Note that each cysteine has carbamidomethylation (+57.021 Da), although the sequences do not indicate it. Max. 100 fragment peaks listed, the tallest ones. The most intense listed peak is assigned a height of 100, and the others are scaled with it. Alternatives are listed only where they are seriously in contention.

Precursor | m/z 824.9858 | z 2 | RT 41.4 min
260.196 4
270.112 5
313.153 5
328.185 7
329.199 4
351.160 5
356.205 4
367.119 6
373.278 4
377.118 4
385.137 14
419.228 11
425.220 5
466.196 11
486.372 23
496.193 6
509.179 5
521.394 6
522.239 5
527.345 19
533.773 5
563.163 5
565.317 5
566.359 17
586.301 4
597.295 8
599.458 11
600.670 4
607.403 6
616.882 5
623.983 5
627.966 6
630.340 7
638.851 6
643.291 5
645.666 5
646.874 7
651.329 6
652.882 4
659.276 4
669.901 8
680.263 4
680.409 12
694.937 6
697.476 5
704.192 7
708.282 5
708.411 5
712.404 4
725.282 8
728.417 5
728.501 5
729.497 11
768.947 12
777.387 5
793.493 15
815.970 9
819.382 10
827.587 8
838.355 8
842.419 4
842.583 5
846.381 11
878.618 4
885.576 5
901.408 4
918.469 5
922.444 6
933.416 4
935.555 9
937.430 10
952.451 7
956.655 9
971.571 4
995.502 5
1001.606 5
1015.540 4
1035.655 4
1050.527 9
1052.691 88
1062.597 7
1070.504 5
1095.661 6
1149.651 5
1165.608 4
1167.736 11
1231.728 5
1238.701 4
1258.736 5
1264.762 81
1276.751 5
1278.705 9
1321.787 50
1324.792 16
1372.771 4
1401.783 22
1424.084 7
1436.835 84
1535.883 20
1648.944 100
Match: IVDGPDPENIILILK, 99%
Mods: none; Chemical formula: C76H129N17O23; Theoretical neutral mass: 1647.9447 Da; Bond coverage: 10 of 14; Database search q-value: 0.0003; Residues whose order the peaks leave open: P5-D6, P7-N9, L14-K15
Peak assignments:
- y2, 260.196
- DGP internal, 270.112
- b3, 328.185
- y3, 373.278
- DGPD internal, 385.137
- y4, 486.372
- b6, 597.295
- y5, 599.458
- y12-NH3++, 652.882
- PENIIL internal, 680.409
- parent-H2O++, 815.970
- b9, 937.430
- y9-NH3, 1035.655
- b10, 1050.527
- y9, 1052.691
- y11, 1264.762
- y12, 1321.787
- b13-NH3, 1372.771
- y13, 1436.835
- y14, 1535.883

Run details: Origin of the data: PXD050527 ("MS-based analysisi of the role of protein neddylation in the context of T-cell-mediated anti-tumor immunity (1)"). Organism(s): Mus musculus. The sample: extract: SDS-PAGE lane, in-gel tryptic digest. Protease used: trypsin. Spectra were acquired on timsTOF Pro.